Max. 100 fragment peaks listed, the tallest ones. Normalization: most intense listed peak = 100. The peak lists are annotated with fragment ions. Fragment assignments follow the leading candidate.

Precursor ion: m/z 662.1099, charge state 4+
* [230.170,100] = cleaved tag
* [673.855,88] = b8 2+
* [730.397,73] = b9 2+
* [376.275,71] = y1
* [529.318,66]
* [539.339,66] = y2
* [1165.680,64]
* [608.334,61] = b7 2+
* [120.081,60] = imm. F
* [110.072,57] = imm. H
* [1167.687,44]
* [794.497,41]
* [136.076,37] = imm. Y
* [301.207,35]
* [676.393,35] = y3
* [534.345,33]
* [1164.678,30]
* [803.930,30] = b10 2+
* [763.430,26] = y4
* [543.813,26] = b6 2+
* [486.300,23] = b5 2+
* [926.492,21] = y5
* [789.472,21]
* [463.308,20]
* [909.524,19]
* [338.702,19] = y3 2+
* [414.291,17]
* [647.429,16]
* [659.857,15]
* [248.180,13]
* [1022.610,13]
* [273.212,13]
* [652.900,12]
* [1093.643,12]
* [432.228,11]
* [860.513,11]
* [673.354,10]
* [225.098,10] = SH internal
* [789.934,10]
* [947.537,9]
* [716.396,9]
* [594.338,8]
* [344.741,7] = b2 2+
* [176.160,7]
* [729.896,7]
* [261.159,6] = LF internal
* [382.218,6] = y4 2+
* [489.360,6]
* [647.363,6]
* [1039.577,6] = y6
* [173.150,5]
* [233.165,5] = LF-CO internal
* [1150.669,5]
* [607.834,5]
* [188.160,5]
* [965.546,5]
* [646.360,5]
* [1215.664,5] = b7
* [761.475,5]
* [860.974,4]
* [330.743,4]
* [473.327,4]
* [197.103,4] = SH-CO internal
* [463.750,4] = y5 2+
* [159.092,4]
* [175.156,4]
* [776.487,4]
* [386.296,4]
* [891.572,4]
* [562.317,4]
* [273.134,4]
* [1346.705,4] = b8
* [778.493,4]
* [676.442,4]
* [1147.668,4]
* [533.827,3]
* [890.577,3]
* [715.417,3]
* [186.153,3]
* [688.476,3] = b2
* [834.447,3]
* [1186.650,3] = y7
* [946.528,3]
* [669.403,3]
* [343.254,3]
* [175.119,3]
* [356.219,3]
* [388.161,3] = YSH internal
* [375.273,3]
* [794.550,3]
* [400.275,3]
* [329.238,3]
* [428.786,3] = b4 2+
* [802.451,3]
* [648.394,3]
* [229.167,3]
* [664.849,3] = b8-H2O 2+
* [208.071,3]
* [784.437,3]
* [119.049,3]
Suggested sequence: (+229.16)-TK(+229.16)PADDEMLFIYSHYK(+229.16)
Confidence in the match: almost certain
Modified residues: a TMT 6/10/11-plex tag on the N-terminus, a TMT 6/10/11-plex tag on K2 and a TMT 6/10/11-plex tag on K16; Formula: C114[13C]12H192N23[15N]3O33S; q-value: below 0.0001; From protein: Acyl-CoA-binding protein (DBI, A0A5F5PJZ0); Location: 79-94; Species: Equus caballus
Apparently also in the isolation window: (+229.16)-ALDFIASK(+229.16) (2+, m/z 661.90): 414.291 b2; 463.308 y2; 529.318 b3; 534.345 y3; 647.429 y4; 789.472 b5; 794.497 y5; 860.513 b6; 909.524 y6; 947.537 b7; 1022.610 y7

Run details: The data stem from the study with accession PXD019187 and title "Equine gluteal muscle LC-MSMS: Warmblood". The sample is from Equus caballus. The sample: strain: Warmblood; material: gluteus medius muscle; mixed groups: myofibrillar myopathy and control horses in one TMT10 set; extract: RIPA buffer protein extract, tryptic peptides. Protease: trypsin. Instrument = Q Exactive HF.